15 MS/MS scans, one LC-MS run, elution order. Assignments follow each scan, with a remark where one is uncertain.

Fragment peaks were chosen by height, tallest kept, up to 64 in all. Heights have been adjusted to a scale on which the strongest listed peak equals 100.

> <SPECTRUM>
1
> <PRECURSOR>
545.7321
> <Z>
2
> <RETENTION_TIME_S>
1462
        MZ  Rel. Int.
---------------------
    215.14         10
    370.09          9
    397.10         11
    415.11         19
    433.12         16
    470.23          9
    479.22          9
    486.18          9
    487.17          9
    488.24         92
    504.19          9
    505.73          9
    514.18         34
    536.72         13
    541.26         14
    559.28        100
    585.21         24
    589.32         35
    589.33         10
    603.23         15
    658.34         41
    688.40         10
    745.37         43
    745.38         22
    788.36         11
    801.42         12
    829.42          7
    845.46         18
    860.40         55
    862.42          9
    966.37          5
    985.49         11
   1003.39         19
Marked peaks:
488.24 y4
559.28 y5 +A
658.34 y6 +V
745.37 y7 +S
860.40 y8 +D
433.12 b4
603.23 b6 +VA
470.23 y4-H2O
541.26 y5-H2O
479.22 y9-H2O^2+
415.11 b4-H2O
514.18 b5-H2O
585.21 b6-H2O
536.72 parent-H2O^2+
Ranking: {"DDDSVAPEDK": "99%"}
Formula: C43H67N11O22
Mass error: +3.1 ppm
Bond coverage: 5 of 9
Observed mass: 1089.450 Da
Stretches of unproven order: P7-K10

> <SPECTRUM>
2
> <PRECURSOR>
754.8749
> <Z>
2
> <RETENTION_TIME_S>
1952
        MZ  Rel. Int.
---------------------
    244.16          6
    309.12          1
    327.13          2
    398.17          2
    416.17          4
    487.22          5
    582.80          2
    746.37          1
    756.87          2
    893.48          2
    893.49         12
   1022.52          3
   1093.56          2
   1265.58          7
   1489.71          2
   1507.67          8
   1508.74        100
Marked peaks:
244.16 y2 +PK
893.48 y8
1022.52 y9 +E
1093.56 y10 +A
582.80 y11^2+ +A
416.17 b5
487.22 b6 +A
1265.58 b13
327.13 b4-H2O
398.17 b5-H2O
1508.74 parent
Ranking: {"GASEAAEPPSRPDPK": "90%"}
Formula: C63H101N19O24
Mass error: +5.7 ppm
Bond coverage: 5 of 14
Observed mass: 1507.735 Da
Stretches of unproven order: G1-E4, P8-D13, P14-K15

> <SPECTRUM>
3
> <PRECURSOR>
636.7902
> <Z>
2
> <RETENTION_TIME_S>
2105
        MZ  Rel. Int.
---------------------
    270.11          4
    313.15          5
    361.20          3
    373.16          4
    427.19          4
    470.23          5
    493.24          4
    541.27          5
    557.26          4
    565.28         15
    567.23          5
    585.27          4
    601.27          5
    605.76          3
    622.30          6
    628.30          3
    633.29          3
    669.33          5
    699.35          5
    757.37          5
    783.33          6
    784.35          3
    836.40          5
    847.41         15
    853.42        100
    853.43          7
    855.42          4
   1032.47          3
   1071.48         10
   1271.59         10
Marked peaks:
470.23 y5
541.27 y6 +A
669.33 y7 +Q
853.42 y9 +PS
1071.48 y11 +SM
836.40 y9-NH3
270.11 b3-H2O
313.15 internal-PSQ
Ranking: {"AESMPSQASGGIH with an M+1 precursor": "90%"}
Formula: C51H82N16O20S
Bond coverage: 5 of 12
Observed mass: 1271.566 Da (M+1 peak)
Stretches of unproven order: A1-E2, S3-M4, P5-S6, S9-H13

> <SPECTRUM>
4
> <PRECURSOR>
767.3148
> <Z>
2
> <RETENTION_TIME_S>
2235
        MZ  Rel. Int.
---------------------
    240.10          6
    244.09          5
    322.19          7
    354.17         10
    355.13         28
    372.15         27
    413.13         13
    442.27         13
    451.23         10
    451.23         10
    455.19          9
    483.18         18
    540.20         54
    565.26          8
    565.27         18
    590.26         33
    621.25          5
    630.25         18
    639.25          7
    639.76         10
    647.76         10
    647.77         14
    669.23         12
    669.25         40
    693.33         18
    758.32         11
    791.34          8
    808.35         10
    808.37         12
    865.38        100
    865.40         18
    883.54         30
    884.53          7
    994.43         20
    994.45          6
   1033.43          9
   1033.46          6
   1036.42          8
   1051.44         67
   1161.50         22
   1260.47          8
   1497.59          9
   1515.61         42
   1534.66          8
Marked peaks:
322.19 y2 +FR
451.23 y3 +E
565.27 y4 +N
693.33 y5 +Q
808.35 y6 +D
865.38 y7 +G
994.43 y8 +E
1051.44 y9 +G
590.26 y10^2+ +Q
647.76 y11^2+ +D
240.10 b3 +AN[Ammonia-loss]A
355.13 b4 +D
483.18 b5 +Q
540.20 b6 +G
669.25 b7 +E
791.34 y6-NH3
1033.43 y9-H2O
1161.50 y10-H2O
639.25 y11-NH3^2+
455.19 a5
758.32 parent-H2O^2+
244.09 internal-DQ
372.15 internal-QNE
639.76 y11-NH3^2+ M+1
Ranking: {"AN[Ammonia-loss]ADQGEGDQNEFR": "65%"}
Observed mass: 1532.615 Da

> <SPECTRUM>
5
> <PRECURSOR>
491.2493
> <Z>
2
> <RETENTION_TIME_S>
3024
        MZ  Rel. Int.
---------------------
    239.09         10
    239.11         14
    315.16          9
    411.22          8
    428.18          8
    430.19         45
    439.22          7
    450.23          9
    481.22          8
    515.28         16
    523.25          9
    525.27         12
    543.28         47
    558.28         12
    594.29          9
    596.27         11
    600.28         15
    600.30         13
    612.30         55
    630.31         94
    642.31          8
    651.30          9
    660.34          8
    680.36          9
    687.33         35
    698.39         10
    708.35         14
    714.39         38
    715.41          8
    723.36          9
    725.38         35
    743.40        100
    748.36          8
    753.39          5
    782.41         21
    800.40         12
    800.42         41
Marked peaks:
239.11 y2 +GY
439.22 y4 +SL
315.16 b3 +GKE
430.19 b4 +D
543.28 b5 +L
630.31 b6 +S
743.40 b7 +L
800.42 b8 +G
525.27 b5-H2O
612.30 b6-H2O
725.38 b7-H2O
782.41 b8-H2O
515.28 a5
Ranking: {"GKEDLSLGY": "99%"}
Formula: C43H68N10O16
Mass error: +2.6 ppm
Bond coverage: 6 of 8
Observed mass: 980.484 Da
Stretches of unproven order: G1-E3

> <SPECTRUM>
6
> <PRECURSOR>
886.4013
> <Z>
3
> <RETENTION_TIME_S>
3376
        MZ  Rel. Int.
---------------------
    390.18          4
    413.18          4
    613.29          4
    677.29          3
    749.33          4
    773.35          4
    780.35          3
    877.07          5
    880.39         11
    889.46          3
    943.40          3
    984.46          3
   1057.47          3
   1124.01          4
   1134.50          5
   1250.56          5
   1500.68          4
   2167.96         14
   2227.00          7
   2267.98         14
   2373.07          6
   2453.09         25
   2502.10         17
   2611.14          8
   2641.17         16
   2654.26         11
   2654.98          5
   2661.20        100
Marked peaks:
413.18 y3 +QEH
613.29 y5 +SI
984.46 y8 +ELE
1250.56 y10 +HE
1500.68 y12 +SY
2267.98 y19
1134.50 y19^2+
780.35 y20^3+ +A
2453.09 y21 +N
390.18 b4
677.29 b7 +TGE
943.40 b9 +HE
2373.07 b21
2502.10 b22 +E
1057.47 b19-H2O^2+
2227.00 b20-H2O
880.39 parent-H2O^3+
Ranking: {"GFNATGEHETISYHEELESIQEH": "99%"}
Formula: C114H165N31O43
Mass error: +5.4 ppm
Bond coverage: 12 of 22
Observed mass: 2656.182 Da
Stretches of unproven order: G1-F2, T5-E7, H8-E9, T10-I11, S12-Y13, H14-E15, E16-E18, S19-I20

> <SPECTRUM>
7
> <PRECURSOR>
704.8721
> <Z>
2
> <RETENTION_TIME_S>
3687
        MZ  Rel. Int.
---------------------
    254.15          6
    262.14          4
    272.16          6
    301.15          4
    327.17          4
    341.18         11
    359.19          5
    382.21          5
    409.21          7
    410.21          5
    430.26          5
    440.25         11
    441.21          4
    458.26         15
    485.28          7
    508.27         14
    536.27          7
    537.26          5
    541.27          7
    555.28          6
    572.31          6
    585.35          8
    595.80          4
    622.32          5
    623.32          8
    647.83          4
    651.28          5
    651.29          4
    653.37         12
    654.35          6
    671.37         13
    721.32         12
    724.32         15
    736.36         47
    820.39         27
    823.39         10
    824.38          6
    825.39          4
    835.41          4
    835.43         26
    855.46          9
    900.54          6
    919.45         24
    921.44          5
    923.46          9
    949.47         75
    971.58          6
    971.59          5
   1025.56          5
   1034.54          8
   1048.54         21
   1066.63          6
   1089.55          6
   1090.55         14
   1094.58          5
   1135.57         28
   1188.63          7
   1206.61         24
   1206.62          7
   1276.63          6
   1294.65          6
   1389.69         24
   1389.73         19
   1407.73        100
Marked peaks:
262.14 y2 +DK
409.21 y3 +F
508.27 y4 +V
622.32 y5 +N
736.36 y6 +N
835.43 y7 +V
949.47 y8 +N
1048.54 y9 +V
1135.57 y10 +S
1206.61 y11 +A
272.16 b3 +LSA
359.19 b4 +S
458.26 b5 +V
572.31 b6 +N
671.37 b7 +V
1276.63 y12-NH3
254.15 b3-H2O
341.18 b4-H2O
440.25 b5-H2O
555.28 b6-NH3
653.37 b7-H2O
654.35 b7-NH3
430.26 a5
301.15 internal-SVN
623.32 y5 M+1
Ranking: {"LSASVNVNNVFDK with an M+2 precursor": "99%"}
Formula: C61H99N17O21
Bond coverage: 10 of 12
Observed mass: 1407.730 Da (M+2 peak)
Stretches of unproven order: L1-S2, D12-K13

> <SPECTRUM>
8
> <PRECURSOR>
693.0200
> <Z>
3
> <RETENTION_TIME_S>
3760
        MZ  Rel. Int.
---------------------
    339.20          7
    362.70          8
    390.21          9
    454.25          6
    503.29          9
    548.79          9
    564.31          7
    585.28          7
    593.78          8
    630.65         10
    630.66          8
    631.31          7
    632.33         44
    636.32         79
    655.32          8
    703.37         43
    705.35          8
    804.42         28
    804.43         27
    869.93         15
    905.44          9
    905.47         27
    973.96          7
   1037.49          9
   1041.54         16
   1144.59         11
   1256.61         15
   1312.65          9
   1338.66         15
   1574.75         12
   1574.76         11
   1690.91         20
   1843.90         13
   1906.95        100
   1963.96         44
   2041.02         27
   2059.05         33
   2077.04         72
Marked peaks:
390.21 y3 +QSR
503.29 y4 +L
632.33 y5 +E
703.37 y6 +A
804.42 y7 +T
905.47 y8 +T
869.93 y15^2+
905.44 y16^2+ +A
1906.95 y17 +P
636.32 y17^3+
1963.96 y18 +G
655.32 y18^3+
339.20 b4
1041.54 b10
1574.76 b15
973.96 y18-NH3^2+
1256.61 b12-NH3
2077.04 parent
Ranking: {"IGPAMGK[Carbamidomethyl]VTEMTTAELQSR": "55%", "IGPAMGKVTE[Carbamidomethyl]MTTAELQSR": "5%", "IGPAM[Carbamidomethyl]GKVTEMTTAELQSR": "5%"}
The fragments leave the site open.
Observed mass: 2076.038 Da

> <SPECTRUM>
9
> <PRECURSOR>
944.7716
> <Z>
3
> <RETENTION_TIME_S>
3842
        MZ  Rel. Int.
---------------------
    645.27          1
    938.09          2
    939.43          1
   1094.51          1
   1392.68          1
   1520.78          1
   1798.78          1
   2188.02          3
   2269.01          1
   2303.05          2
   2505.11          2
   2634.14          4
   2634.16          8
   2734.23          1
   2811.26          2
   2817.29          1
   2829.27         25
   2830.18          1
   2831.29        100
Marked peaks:
1392.68 y13
1520.78 y14 +K
2188.02 y19
1094.51 y19^2+
2303.05 y20 +D
2505.11 y22 +SD
2634.16 y23 +E
645.27 b6
1798.78 b15
Ranking: {"VVESDDPDYYEKPFNPDGITPGSYK": "90%"}
Formula: C128H182N28O45
Mass error: +4.1 ppm
Bond coverage: 7 of 24
Observed mass: 2831.293 Da
Stretches of unproven order: S4-D5, P7-E11, P13-N15, P16-K25

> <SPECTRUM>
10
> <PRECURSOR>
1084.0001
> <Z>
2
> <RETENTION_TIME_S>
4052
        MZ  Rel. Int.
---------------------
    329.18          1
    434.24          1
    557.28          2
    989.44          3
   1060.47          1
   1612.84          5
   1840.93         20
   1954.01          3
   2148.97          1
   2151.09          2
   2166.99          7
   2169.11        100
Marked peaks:
989.44 y9
1060.47 y10 +A
2166.99 parent
Ranking: {"AAAMTVANETFAPEGGDMDIR": "60%"}
Observed mass: 2165.986 Da

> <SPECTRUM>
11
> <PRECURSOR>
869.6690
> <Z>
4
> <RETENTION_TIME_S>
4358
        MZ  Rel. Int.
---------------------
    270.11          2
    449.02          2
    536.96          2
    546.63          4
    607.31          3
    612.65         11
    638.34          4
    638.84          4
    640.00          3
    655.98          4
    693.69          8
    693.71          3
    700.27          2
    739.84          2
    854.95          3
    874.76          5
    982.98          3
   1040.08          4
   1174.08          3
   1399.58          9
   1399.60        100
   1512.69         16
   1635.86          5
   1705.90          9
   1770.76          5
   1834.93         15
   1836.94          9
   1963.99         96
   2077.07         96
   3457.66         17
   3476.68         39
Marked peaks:
1399.60 y14
1512.69 y15 +L
1770.76 y17 +EE
638.34 b11^2+
1705.90 b15
1834.93 b16 +E
1963.99 b17 +E
2077.07 b18 +L
270.11 internal-PN[Deamidated]G
638.84 b11^2+ M+1
Ranking: {"LDRPEHETLALPYVAEELPN[Deamidated]GSTSYSSEANGK": "30%", "LDRPEHETLALPYVAEELPNGSTSYSSEAN[Deamidated]GK": "25%"}
The fragments leave the site open.
Observed mass: 3474.647 Da

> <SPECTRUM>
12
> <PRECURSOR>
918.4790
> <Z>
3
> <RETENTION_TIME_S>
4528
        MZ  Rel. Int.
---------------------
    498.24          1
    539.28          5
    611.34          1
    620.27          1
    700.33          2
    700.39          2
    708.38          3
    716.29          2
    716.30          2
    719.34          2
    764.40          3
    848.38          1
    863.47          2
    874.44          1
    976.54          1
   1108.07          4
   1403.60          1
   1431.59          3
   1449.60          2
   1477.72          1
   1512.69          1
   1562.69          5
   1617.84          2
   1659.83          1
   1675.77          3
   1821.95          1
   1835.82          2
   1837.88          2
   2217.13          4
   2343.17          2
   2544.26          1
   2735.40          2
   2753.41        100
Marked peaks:
498.24 y4
708.38 y6 +PI
1617.84 y16
1108.07 y22^2+
539.28 b5
764.40 b8 +PGA
863.47 b9 +V
976.54 b10 +L
2753.41 parent
Ranking: {"PLAQEPGAVLC[Carbamidomethyl]PADGAISQLGPIEHGR": "90%"}
Formula: C119H193N35O38S
Mass error: +6.7 ppm
Bond coverage: 7 of 26
Observed mass: 2752.415 Da
Stretches of unproven order: P1-E5, P6-A8, P12-G21, P22-I23, E24-R27

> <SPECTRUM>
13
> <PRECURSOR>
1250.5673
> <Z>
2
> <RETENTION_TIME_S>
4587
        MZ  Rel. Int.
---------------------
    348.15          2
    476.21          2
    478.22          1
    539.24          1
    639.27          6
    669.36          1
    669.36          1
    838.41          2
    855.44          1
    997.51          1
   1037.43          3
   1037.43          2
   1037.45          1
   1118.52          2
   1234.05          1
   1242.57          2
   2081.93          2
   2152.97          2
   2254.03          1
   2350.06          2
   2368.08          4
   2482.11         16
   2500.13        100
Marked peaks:
348.15 y3 +TNN
476.21 y5 +GA
639.27 y6 +Y
1037.43 y9 +PWD
669.36 b7
855.44 b8 +W
997.51 b10 +AA
2081.93 b20
2152.97 b21 +A
2254.03 b22 +T
2368.08 b23 +N
539.24 b6-NH3
838.41 b8-NH3
1118.52 b22-H2O^2+
2350.06 b23-H2O
2500.13 parent
Ranking: {"QAVADALWAAHNGGTPWDYGATNN": "90%"}
Formula: C110H154N32O36
Mass error: -0.1 ppm
Bond coverage: 10 of 23
Observed mass: 2499.120 Da
Stretches of unproven order: Q1-L7, H11-T15, P16-D18

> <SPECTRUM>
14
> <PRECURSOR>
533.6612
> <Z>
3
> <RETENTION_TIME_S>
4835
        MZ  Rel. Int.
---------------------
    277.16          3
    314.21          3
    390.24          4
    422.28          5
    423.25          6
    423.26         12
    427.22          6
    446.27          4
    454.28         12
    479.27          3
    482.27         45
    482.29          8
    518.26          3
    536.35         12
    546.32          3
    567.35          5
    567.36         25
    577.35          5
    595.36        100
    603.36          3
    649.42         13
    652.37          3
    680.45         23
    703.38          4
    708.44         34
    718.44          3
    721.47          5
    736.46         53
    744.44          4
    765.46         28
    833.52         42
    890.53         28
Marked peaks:
423.26 y3 +YLK
536.35 y4 +L
649.42 y5 +L
736.46 y6 +S
833.52 y7 +P
890.53 y8 +G
482.27 b4
595.36 b5 +L
708.44 b6 +I
765.46 b7 +G
718.44 y6-H2O
577.35 b5-H2O
423.25 b8-NH3^2+
567.36 a5
680.45 a6
277.16 internal-LY
314.21 internal-SLL
390.24 internal-LLY
Ranking: {"VRPELIGPSLLYLK with an M+1 precursor": "99%"}
Formula: C76H128N18O19
Bond coverage: 8 of 13
Observed mass: 1597.962 Da (M+1 peak)
Stretches of unproven order: V1-E4, Y12-K14

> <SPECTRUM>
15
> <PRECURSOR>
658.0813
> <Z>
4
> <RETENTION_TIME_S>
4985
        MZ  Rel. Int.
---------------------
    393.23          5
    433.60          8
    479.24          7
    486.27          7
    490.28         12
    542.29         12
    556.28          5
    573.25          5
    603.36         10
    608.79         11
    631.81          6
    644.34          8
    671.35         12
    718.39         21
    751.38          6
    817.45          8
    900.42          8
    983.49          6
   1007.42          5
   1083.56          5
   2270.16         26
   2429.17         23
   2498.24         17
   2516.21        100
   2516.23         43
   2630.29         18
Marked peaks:
393.23 y3 +AFR
490.28 y4 +P
603.36 y5 +L
718.39 y6 +D
817.45 y7 +V
1083.56 y9 +HE
542.29 y9^2+
983.49 y18^2+
2429.17 y21 +C[Carbamidomethyl]FR
2516.21 y22 +S
2498.24 y22-H2O
Ranking: {"LSC[Carbamidomethyl]FRPGWDGLGSIHEVDLPAFR": "90%"}
Formula: C119H177N33O33S
Mass error: +2.0 ppm
Bond coverage: 9 of 22
Observed mass: 2628.296 Da
Stretches of unproven order: C3-R5, P6-I14, H15-E16, A21-R23

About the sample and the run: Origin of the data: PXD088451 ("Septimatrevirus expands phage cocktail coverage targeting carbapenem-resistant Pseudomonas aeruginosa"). Septimatrevirus and Pbunavirus phages were isolated and characterized for host range against carbapenem-resistant Pseudomonas aeruginosa, cytotoxicity and cocktail stability. Proteomics was used to characterize a purified phage preparation (virion proteins); a single run is deposited. The proteins were cleaved with trypsin. The instrument in this experiment was timsTOF HT.